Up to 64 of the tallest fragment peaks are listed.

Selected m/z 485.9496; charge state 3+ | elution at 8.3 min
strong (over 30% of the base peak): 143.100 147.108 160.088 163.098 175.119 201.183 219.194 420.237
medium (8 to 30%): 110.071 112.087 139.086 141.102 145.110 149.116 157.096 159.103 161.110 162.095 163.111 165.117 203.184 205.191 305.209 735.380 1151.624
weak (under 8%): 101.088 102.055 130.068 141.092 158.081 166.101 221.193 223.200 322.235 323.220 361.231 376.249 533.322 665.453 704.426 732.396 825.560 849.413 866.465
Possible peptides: {"[iTRAQ8plex]-DISDNK[iTRAQ8plex]R": 0.98}
Theoretical neutral mass: 1454.8303 Da
Intensity explained: 25%
Order not fixed by the main ion series: S3-D4
Peak assignments:
175.119	y1
361.231	y3++
420.237	b1
533.322	b2
735.380	b4
849.413	b5
704.426	y3-NH3
112.087	imm(R-NH3)
305.209	tag ion

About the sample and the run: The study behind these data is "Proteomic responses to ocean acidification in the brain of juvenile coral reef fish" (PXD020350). Species sampled: Acanthochromis polyacanthus. Whole brain proteins from AllPrep flow-through, acetone precipitated, urea lysis, trypsin digestion, Sep-Pak desalting, iTRAQ 8-plex labelling of pooled samples, SCX fractionation into 15 fractions, nanoLC-MS/MS on Q Exactive HF, positive mode, top-10 HCD, three technical replicates. Recorded for this sample: material: whole brain; time: juvenile, 5 weeks old; extract: protein, tryptic peptides, SCX fractionated; mixed channels: control and elevated CO2 (short-term, long-term, inter-generational) for sensitive and tolerant parental phenotypes. Protein cleavage by trypsin. For these measurements the instrument was Q Exactive HF.